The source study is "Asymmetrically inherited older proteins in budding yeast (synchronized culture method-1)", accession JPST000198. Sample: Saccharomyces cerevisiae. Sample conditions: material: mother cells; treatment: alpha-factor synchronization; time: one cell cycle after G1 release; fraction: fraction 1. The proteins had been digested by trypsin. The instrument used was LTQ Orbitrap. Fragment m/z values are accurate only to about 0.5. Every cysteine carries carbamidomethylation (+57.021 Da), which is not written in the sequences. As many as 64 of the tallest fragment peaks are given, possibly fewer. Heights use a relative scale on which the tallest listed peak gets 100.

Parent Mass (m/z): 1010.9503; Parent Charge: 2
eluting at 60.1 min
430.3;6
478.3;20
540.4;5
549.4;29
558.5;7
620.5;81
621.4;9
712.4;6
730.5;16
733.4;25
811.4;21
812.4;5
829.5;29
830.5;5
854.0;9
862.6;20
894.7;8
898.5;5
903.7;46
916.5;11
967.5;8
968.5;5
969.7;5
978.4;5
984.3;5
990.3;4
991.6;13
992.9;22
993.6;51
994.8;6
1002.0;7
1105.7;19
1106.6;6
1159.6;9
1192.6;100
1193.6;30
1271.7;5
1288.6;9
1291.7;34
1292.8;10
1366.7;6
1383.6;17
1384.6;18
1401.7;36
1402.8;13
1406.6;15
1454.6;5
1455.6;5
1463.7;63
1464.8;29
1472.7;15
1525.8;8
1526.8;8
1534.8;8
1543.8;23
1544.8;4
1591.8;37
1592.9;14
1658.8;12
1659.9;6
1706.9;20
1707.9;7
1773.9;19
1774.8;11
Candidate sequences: {"SQVDGAGDVSNEEIAADDTK": 0.99}
Theoretical neutral mass: 2019.8869 Da | Mass error: -0.4 ppm | Intensity explained: 89% | Bonds covered: 18 of 19 | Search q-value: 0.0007 | Measured neutral mass: 2019.886 Da
Peak assignments:
430.3;6 "b4"
478.3;20 "y4"
540.4;5 "b6-H2O"
549.4;29 "y5"
558.5;7 "b6"
620.5;81 "y6"
621.4;9 "y6 isotope"
712.4;6 "b8-H2O"
730.5;16 "b8"
733.4;25 "y7"
811.4;21 "b9-H2O"
812.4;5 "unassigned"
829.5;29 "b9"
830.5;5 "b9 isotope"
854.0;9 "y17 2+"
862.6;20 "y8"
894.7;8 "y18-H2O 2+"
898.5;5 "b10-H2O"
903.7;46 "y18 2+"
916.5;11 "b10"
967.5;8 "y19 2+"
968.5;5 "unassigned"
969.7;5 "unassigned"
978.4;5 "unassigned"
984.3;5 "unassigned"
990.3;4 "unassigned"
991.6;13 "y9"
992.9;22 "unassigned"
993.6;51 "unassigned"
994.8;6 "unassigned"
1002.0;7 "parent-H2O 2+"
1105.7;19 "y10"
1106.6;6 "y10 isotope"
1159.6;9 "b12"
1192.6;100 "y11"
1193.6;30 "y11 isotope"
1271.7;5 "b13-NH3"
1288.6;9 "b13"
1291.7;34 "y12"
1292.8;10 "y12 isotope"
1366.7;6 "unassigned"
1383.6;17 "b14-H2O"
1384.6;18 "b14-NH3"
1401.7;36 "b14"
1402.8;13 "b14 isotope"
1406.6;15 "y13"
1454.6;5 "b15-H2O"
1455.6;5 "b15-NH3"
1463.7;63 "y14"
1464.8;29 "y14 isotope"
1472.7;15 "b15"
1525.8;8 "b16-H2O"
1526.8;8 "unassigned"
1534.8;8 "y15"
1543.8;23 "b16"
1544.8;4 "b16 isotope"
1591.8;37 "y16"
1592.9;14 "y16 isotope"
1658.8;12 "b17"
1659.9;6 "b17 isotope"
1706.9;20 "y17"
1707.9;7 "y17 isotope"
1773.9;19 "b18"
1774.8;11 "b18 isotope"